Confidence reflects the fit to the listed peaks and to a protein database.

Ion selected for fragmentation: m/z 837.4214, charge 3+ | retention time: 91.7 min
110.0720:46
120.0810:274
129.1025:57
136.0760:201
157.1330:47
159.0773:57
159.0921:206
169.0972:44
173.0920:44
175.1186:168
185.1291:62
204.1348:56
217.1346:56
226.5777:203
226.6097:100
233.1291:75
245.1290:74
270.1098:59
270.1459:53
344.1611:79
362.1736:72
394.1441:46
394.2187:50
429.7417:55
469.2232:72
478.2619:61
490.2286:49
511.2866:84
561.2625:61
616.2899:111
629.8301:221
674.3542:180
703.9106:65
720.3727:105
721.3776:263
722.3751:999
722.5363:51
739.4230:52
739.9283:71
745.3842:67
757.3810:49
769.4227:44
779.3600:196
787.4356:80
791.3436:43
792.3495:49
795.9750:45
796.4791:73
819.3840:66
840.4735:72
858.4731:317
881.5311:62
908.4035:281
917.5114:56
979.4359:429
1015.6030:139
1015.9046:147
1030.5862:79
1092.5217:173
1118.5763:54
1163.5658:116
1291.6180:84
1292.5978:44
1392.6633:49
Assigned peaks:
y_1 +R: 175.1186
y_3 +MY: 469.2232
y_4 +F: 616.2899
y_5 +Y: 779.3600
y_6 +E: 908.4035
y_7 +A: 979.4359
y_7++: 490.2286
y_8 +L: 1092.5217
y_9 +A: 1163.5658
y_11 +GA: 1291.6180
y_12 +T: 1392.6633
b_2 +PA: 169.0972
b_3 +T: 270.1459
b_5 +LQ: 511.2866
b_6 +Y: 674.3542
b_7 +L: 787.4356
b_8 +A: 858.4731
b_10 +PY: 1118.5763
b_7-H2O: 769.4227
b_8-H2O: 840.4735
internal-LA-CO: 157.1330
internal-TG: 159.0773
internal-AT: 173.0920
internal-LA: 185.1291
internal-PYT-H2O: 344.1611
internal-PYT: 362.1736
imm F: 120.0810
imm Y: 136.0760
Assignment: PATLQYLAPYTGAALAEYFMYR [very high]
Mods: none
Calculated monoisotopic mass: 2509.2352 Da
Precursor error: +2.9 ppm
Matched intensity: 47%
Cleavages seen: 16 of 21
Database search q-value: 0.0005
From protein: ATP synthase subunit alpha, chloroplastic (atpA, P56757)
Protein positions: 232-253
Neutral mass: 2509.242 Da
Cleavage: one end was not made by the enzyme
Residues the ladder does not order: P1-A2, L4-Q5, P9-Y10, G12-A13, M20-Y21

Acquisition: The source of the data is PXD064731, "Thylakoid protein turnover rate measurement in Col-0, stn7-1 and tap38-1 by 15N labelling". Sampled organism(s): Arabidopsis thaliana. Sample details: strain: Col-0; genotype: wild type; treatment: 15N metabolic labelling. The proteins had been digested by trypsin. The instrument was Orbitrap Exploris 240, and the fragmentation method was HCD.